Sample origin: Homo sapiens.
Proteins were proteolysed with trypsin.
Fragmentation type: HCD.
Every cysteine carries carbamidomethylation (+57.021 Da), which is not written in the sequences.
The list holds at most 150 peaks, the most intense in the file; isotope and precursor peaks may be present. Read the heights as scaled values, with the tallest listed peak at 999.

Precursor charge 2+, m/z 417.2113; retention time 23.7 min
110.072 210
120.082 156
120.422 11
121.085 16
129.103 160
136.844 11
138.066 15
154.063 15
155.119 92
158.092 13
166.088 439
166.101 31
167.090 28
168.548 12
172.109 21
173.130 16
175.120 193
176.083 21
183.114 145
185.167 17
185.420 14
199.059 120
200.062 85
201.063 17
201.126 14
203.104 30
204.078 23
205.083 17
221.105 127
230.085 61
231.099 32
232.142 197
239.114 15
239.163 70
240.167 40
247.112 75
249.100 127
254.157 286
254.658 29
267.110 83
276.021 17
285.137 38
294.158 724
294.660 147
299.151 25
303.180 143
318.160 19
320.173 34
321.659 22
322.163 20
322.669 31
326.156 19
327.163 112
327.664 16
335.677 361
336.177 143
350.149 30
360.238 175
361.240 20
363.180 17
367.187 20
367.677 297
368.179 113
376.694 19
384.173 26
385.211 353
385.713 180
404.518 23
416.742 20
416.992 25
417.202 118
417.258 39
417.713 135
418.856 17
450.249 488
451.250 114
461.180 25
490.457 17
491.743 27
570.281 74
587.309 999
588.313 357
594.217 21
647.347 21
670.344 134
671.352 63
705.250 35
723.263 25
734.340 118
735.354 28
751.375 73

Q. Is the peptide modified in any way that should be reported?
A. Yes. Mods: oxidation on M2.

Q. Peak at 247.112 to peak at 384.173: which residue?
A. The gap equals 137.061 and corresponds to histidine (H), which has a residue mass of 137.059.

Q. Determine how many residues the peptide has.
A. Peptide length = 6 residues.

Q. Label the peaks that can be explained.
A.
110.07: H immonium
120.08: F immonium
121.09: F immonium 13C
158.09: y1-NH3+
175.12: y1+
183.11: b2-CH4SO+
247.11: b2+
285.14: int HF
294.16: y4++
294.66: y4++ 13C
303.18: y2+
320.17: b3-CH4SO+
335.68: y5-CH4SO++
336.18: y5-CH4SO++ 13C
367.68: y5++
368.18: y5++ 13C
384.17: b3+
385.21: precursor-CH4SO++
385.71: precursor-CH4SO++ 13C
450.25: y3+
451.25: y3+ 13C
570.28: y4-NH3+
587.31: y4+
588.31: y4+ 13C
670.34: y5-CH4SO+
671.35: y5-CH4SO+ 13C
734.34: y5+

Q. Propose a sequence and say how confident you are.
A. VM[Oxidation]HFQR
Assignment confidence: near certain
Not ruled out: n/a

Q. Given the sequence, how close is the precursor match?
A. theoretical_mz=417.2080; error=+8.0 ppm.

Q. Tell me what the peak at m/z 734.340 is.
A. The identity of the m/z 734.340 peak is y5+: the last 5 residues (MHFQR), charge 1+.

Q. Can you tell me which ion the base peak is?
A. m/z 587.309 represents y4+, namely the last 4 residues (HFQR), charge 1+.